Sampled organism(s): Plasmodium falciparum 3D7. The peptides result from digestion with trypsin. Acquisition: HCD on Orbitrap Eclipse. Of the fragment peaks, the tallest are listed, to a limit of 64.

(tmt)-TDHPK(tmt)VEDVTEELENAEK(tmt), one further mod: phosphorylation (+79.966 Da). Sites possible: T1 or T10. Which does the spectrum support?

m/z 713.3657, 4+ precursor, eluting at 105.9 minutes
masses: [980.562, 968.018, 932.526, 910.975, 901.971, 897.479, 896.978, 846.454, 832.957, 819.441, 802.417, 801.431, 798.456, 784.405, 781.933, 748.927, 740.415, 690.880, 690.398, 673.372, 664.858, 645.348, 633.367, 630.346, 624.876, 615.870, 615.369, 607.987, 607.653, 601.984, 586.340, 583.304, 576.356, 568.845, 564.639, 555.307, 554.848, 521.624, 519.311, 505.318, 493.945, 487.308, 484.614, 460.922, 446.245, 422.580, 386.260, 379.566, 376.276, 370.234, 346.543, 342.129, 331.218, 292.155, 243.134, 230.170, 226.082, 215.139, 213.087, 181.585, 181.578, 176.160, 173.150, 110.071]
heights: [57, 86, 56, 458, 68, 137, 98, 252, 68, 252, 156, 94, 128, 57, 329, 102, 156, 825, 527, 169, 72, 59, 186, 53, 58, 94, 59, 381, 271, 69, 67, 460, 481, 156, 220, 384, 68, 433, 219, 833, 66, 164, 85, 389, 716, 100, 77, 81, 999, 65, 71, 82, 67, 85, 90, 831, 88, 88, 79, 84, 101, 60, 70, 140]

The evidence from b2 at 446.245, b3 at 583.304 and b8^2 at 690.880 fits T10 and not T1. T10 is the site: (tmt)-TDHPK(tmt)VEDVT(ph)EELENAEK(tmt).

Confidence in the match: high
Marked peaks:
ion	m/z
immonium H	110.071
internal-EL-CO	215.139
intact tag	230.170
internal-EL	243.134
b3^2	292.155
b1	331.218
b5^3	346.543
y1	376.276
b6^3	379.566
b7^3	422.580
b2	446.245
b8^3	460.922
y2-H2O	487.308
b9^3	493.945
y2	505.318
b5^2	519.311
a3	555.307
b6^2	568.845
y3	576.356
b3	583.304
b7^2	633.367
y4-NH3	673.372
y4	690.398
b8^2	690.880
b9^2	740.415
b10-H3PO4^2	781.933
internal-PK(tmt)VED	798.456
y5-H2O	801.431
y5	819.441
b11-H3PO4^2	846.454
b12-H3PO4^2	910.975
y6	932.526